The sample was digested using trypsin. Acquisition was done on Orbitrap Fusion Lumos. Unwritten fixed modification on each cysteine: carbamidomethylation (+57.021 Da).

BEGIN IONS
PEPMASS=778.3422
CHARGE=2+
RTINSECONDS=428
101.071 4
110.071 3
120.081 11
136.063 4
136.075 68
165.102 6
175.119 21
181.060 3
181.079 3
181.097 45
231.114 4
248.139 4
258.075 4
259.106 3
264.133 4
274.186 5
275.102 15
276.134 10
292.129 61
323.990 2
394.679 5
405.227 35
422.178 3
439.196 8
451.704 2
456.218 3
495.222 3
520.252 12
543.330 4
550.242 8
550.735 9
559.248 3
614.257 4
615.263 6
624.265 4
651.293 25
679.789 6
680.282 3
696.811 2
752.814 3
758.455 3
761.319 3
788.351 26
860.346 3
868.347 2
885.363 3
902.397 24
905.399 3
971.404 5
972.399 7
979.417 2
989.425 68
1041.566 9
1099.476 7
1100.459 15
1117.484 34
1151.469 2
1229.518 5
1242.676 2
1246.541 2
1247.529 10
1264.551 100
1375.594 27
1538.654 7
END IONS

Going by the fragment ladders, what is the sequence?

Precursor at m/z 778.3422 and 2+, hence neutral mass 1554.670 Da.

y series read C-terminus first; origin at water plus a proton (19.018):
y1 175.119: +156.101 = R
y2 274.186: +99.067 = V
y3 405.227: +131.041 = M
y4 520.252: +115.025 = D
y5 651.293: +131.041 = M
y6 788.351: +137.058 = H
y7 902.397: +114.046 = N
y8 989.425: +87.028 = S
y9 1117.484: +128.059 = Q
y10 1264.551: +147.067 = F
From the last y ion to the intact peptide (MH+): 291.13 = possibly Q + Y

b series from the N-terminal end, starting value H+ (1.007):
b2 292.129: +291.122 = possibly Q + Y
b3 439.196: +147.067 = F
b? 905.399: +466.203 = a gap that this step does not resolve
b? 1151.469: +246.070 = possibly D + M
The last b ion falls 386.20 short of MH+ minus water, which corresponds to a gap that this step does not resolve

From these steps alone: [gap 291.122]FQSNHMDMVR.

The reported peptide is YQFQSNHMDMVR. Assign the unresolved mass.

- YQ: calculated 291.122, observed 291.122
Whole peptide: calculated 1554.671 Da, measured 1554.670.

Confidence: very high
Ion assignments:
101.071 → Q immonium
110.071 → H immonium
120.081 → F immonium
136.075 → Y immonium
175.119 → y1
231.114 → internal MV
248.139 → internal QF-CO
264.133 → a2
274.186 → y2
275.102 → b2-NH3
276.134 → internal QF
292.129 → b2
394.679 → y6++
405.227 → y3
439.196 → b3
451.704 → y7++
495.222 → y8++
520.252 → y4
550.242 → y9-H2O++
550.735 → y9-NH3++
559.248 → y9++
624.265 → y10-NH3++
651.293 → y5
696.811 → y11++
788.351 → y6
885.363 → y7-NH3
902.397 → y7
905.399 → b7
971.404 → y8-H2O
972.399 → y8-NH3
989.425 → y8
1099.476 → y9-H2O
1100.459 → y9-NH3
1117.484 → y9
1151.469 → b9
1246.541 → y10-H2O
1247.529 → y10-NH3
1264.551 → y10
1375.594 → y11-NH3